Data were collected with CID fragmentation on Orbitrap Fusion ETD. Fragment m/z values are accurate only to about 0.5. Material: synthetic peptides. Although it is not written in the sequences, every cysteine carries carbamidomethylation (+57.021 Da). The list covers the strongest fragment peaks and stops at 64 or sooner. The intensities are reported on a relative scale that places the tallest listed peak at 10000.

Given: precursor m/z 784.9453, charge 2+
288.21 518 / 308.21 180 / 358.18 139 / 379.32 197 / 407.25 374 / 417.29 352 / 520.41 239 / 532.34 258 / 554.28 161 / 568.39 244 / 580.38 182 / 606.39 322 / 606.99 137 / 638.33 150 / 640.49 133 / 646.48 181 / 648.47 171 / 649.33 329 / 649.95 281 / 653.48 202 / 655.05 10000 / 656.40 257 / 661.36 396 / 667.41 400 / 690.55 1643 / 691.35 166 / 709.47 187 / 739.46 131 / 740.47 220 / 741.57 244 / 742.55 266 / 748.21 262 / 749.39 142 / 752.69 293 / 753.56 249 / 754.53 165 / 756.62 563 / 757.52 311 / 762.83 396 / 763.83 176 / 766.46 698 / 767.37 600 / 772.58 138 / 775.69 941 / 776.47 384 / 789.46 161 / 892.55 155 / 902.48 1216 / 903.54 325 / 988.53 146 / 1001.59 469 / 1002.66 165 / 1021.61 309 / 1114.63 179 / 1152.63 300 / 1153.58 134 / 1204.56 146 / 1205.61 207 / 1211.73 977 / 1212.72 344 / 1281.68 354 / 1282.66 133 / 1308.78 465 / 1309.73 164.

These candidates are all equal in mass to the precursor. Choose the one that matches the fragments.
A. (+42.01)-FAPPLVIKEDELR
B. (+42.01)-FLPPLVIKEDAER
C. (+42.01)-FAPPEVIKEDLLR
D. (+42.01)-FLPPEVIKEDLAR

Option A.

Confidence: 85%
Ion assignments:
288.21 → y2
417.29 → y3
532.34 → y4
568.39 → b5
606.39 → y10(2+)
649.33 → b6-18
655.05 → y11(2+)
661.36 → y5
667.41 → b6
690.55 → y12(2+)
775.69 → precursor-18(2+)
902.48 → y7
903.54 → y7 isotope
1001.59 → y8
1002.66 → y8 isotope
1152.63 → b10
1153.58 → b10 isotope
1211.73 → y10
1212.72 → y10 isotope
1281.68 → b11
1282.66 → b11 isotope
1308.78 → y11
1309.73 → y11 isotope